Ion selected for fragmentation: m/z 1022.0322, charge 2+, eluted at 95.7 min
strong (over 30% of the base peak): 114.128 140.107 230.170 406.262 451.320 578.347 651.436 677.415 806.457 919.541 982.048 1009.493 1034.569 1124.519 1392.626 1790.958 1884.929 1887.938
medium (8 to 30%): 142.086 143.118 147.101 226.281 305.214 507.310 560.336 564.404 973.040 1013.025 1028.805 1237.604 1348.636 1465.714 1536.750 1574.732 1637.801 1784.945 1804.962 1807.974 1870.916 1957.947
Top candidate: [+304.2071]-TTAVEIDY[+79.9663]DSLK[+304.2071]
ID confidence: near certain, 99%
Theoretical neutral mass: 2042.0470 Da
Error: +1.4 ppm
Explained intensity: 64%
Bond coverage: 10 of 11
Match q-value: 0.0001
Species: Homo sapiens
Measured neutral mass: 2042.050 Da
Residues whose order the peaks leave open: Y8-D9
Peak labels:
- 451.320: y1
- 564.404: y2
- 651.436: y3
- 1009.493: y5
- 1124.519: y6
- 1237.604: y7
- 1465.714: y9
- 1536.750: y10
- 1637.801: y11
- 406.262: b1
- 507.310: b2
- 578.347: b3
- 677.415: b4
- 806.457: b5
- 919.541: b6
- 1034.569: b7
- 1392.626: b9
- 1348.636: y8-H2O
- 560.336: b3-H2O
- 1574.732: b11-H2O
- 973.040: p-H3PO4 2+
- 1013.025: p-H2O 2+
- 305.214: intact tag

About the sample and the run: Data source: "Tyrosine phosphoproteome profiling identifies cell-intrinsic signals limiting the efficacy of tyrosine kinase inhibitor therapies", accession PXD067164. The sample originates from Homo sapiens. Conditions of this sample: material: cultured cancer cells; medium: RPMI-1640 with 10% FBS; extract: phosphotyrosine peptide immunoprecipitation then Fe-NTA enrichment. The digesting enzyme was trypsin. Spectra were acquired by HCD fragmentation; the instrument was Orbitrap Exploris 480.